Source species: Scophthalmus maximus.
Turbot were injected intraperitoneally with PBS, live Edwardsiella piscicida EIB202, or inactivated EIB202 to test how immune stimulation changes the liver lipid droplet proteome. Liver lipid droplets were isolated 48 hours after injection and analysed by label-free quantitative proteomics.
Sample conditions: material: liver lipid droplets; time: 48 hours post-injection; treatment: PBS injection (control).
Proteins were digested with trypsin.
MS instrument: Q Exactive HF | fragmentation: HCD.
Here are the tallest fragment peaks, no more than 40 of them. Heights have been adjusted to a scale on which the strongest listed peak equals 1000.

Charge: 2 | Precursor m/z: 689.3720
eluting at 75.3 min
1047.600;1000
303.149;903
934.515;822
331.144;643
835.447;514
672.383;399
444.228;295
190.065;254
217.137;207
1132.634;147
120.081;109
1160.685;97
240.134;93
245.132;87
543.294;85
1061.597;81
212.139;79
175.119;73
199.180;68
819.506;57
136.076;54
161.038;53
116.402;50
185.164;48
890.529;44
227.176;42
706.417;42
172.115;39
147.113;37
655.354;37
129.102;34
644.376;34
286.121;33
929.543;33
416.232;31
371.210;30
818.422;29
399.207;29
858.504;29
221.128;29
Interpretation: (+57.02)-C(+57.02)LIVYPWTLR
Posterior probability: 75%
Annotation:
immonium Y 136.076
y1 175.119
a1 190.065
int LI-CO 199.180
int LI 227.176
a2 303.149
b2 331.144
a3 416.232
b3 444.228
b4 543.294
y5-NH3 655.354
y5 672.383
y6-NH3 818.422
y6 835.447
y7 934.515
y8 1047.600
y9 1160.685